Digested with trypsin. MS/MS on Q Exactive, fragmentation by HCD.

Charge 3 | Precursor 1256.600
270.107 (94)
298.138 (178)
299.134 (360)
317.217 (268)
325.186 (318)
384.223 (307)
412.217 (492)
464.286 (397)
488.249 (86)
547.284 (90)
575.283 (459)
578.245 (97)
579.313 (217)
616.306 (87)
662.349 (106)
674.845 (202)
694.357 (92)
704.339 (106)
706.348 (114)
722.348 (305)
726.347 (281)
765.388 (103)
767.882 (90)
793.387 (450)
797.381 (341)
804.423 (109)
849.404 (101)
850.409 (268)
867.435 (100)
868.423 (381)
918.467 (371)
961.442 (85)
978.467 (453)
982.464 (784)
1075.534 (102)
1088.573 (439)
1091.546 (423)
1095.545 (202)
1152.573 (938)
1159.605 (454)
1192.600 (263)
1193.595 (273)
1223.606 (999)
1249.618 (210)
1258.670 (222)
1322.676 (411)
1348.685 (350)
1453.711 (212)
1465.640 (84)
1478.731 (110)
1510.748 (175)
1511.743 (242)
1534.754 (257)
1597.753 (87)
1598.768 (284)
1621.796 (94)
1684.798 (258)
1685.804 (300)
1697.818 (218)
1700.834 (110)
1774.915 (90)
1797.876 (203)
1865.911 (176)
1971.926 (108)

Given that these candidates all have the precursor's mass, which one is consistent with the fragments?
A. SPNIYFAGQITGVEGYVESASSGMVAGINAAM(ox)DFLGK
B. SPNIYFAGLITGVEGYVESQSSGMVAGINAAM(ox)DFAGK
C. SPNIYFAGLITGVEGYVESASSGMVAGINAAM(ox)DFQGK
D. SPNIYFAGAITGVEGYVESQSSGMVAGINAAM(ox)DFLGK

SPNIYFAGQITGVEGYVESASSGMVAGINAAM(ox)DFLGK, listed as A.

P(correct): 99%
Annotated peaks:
* 299.134 = b3
* 317.217 = y3
* 325.186 = int. PNI
* 384.223 = a4
* 412.217 = b4
* 464.286 = y4
* 488.249 = int. PNIY
* 547.284 = a5
* 575.283 = b5
* 579.313 = y5
* 662.349 = y6-CH4SO
* 694.357 = a6
* 704.339 = b6-H2O
* 722.348 = b6
* 726.347 = y6
* 765.388 = a7
* 793.387 = b7
* 797.381 = y7
* 804.423 = y8-CH4SO
* 850.409 = b8
* 868.423 = y8
* 918.467 = y9-CH4SO
* 961.442 = b9-NH3
* 978.467 = b9
* 982.464 = y9
* 1088.573 = y11-CH4SO
* 1091.546 = b10
* 1095.545 = y10
* 1152.573 = y11
* 1159.605 = y12-CH4SO
* 1192.600 = b11
* 1193.595 = b11 13C
* 1223.606 = y12
* 1249.618 = b12
* 1258.670 = y13-CH4SO
* 1322.676 = y13
* 1348.685 = b13
* 1453.711 = y14
* 1510.748 = y15
* 1511.743 = y15 13C
* 1534.754 = b15
* 1597.753 = y16
* 1684.798 = y17
* 1685.804 = y17 13C
* 1697.818 = b16
* 1971.926 = y20